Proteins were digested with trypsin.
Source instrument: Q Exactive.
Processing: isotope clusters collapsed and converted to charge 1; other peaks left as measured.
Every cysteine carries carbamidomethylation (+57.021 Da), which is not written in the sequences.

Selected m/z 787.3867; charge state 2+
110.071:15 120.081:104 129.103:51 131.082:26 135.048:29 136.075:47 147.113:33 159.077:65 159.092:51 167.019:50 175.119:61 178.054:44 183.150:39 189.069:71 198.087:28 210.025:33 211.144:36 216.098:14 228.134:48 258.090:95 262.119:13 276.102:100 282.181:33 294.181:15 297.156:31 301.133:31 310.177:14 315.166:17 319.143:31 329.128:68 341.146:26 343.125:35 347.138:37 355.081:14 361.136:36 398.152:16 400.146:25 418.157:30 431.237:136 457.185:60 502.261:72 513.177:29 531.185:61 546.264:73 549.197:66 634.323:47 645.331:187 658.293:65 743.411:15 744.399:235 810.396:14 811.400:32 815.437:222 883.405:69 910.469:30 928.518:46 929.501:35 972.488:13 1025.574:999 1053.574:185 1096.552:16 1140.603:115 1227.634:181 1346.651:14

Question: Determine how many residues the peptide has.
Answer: Residues: 16.

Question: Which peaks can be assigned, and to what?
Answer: {"y1 +R": 175.12, "y4 +NAA": 431.24, "y5 +D": 546.26, "y6 +V": 645.33, "y7 +V": 744.40, "y8 +A": 815.44, "y9 +L": 928.52, "y10 +P": 1025.57, "y11 +D": 1140.60, "y12 +S": 1227.63, "b2 +MG": 189.07, "b3 +S": 276.10, "b4 +A": 347.14, "b6 +SD": 549.20, "b3-H2O": 258.09, "b4-H2O": 329.13, "b6-H2O": 531.19, "a4": 319.14, "internal SA-CO": 131.08, "internal SA": 159.08, "internal PL-CO": 183.15, "internal GSA-H2O": 198.09, "internal PL": 211.14, "internal GSA": 216.10, "internal PLA": 282.18, "internal SASD": 361.14}

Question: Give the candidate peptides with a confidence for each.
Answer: MGSASDPLAVVDNAAR [very strong, 99%]

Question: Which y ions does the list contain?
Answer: y1, y4, y5, y6, y7, y8, y9, y10, y11 and y12.

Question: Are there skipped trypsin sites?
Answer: Missed cleavages: none.